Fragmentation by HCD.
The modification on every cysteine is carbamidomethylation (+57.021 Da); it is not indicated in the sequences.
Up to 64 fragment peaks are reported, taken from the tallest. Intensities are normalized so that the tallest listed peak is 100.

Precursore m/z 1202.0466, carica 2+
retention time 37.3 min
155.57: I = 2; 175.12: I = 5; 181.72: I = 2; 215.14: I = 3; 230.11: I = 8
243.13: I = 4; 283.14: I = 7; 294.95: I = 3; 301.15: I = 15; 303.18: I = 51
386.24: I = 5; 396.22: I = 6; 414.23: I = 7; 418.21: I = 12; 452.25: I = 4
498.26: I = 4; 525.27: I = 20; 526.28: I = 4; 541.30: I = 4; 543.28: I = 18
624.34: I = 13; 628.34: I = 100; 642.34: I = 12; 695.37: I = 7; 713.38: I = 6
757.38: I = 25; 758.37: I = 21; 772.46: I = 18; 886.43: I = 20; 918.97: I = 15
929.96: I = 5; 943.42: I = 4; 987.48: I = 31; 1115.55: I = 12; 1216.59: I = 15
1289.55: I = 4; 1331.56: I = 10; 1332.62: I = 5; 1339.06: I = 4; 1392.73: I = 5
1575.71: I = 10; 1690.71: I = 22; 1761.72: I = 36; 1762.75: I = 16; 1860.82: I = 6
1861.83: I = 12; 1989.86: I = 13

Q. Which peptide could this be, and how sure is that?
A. TAGALEVADDEDTQTEEPLDQR, 0.99

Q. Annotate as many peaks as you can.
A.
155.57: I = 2 [unassigned]; 175.12: I = 5 [y1]; 181.72: I = 2 [unassigned]; 215.14: I = 3 [int(LE-CO)]; 230.11: I = 8 [b3]
243.13: I = 4 [int(LE)]; 283.14: I = 7 [b4-H2O]; 294.95: I = 3 [unassigned]; 301.15: I = 15 [b4]; 303.18: I = 51 [y2]
386.24: I = 5 [a5]; 396.22: I = 6 [b5-H2O]; 414.23: I = 7 [b5]; 418.21: I = 12 [y3]; 452.25: I = 4 [unassigned]
498.26: I = 4 [unassigned]; 525.27: I = 20 [b6-H2O]; 526.28: I = 4 [unassigned]; 541.30: I = 4 [unassigned]; 543.28: I = 18 [b6]
624.34: I = 13 [b7-H2O]; 628.34: I = 100 [y5]; 642.34: I = 12 [b7]; 695.37: I = 7 [b8-H2O]; 713.38: I = 6 [b8]
757.38: I = 25 [y6]; 758.37: I = 21 [unassigned]; 772.46: I = 18 [unassigned]; 886.43: I = 20 [y7]; 918.97: I = 15 [unassigned]
929.96: I = 5 [unassigned]; 943.42: I = 4 [b10]; 987.48: I = 31 [y8]; 1115.55: I = 12 [y9]; 1216.59: I = 15 [y10]
1289.55: I = 4 [unassigned]; 1331.56: I = 10 [unassigned]; 1332.62: I = 5 [unassigned]; 1339.06: I = 4 [unassigned]; 1392.73: I = 5 [unassigned]
1575.71: I = 10 [unassigned]; 1690.71: I = 22 [y14]; 1761.72: I = 36 [y15]; 1762.75: I = 16 [unassigned]; 1860.82: I = 6 [y16]
1861.83: I = 12 [y16 M+1]; 1989.86: I = 13 [y17]

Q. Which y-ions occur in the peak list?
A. y1, y2, y3, y5, y6, y7, y8, y9, y10, y14, y15, y16 and y17.

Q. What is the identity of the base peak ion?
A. Peak at m/z 628.34, assigned y5: the last 5 residues (PLDQR), charge 1+.

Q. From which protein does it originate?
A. Doublecortin domain-containing protein 2B (DCDC2B, A2VCK2), residues 298 to 319.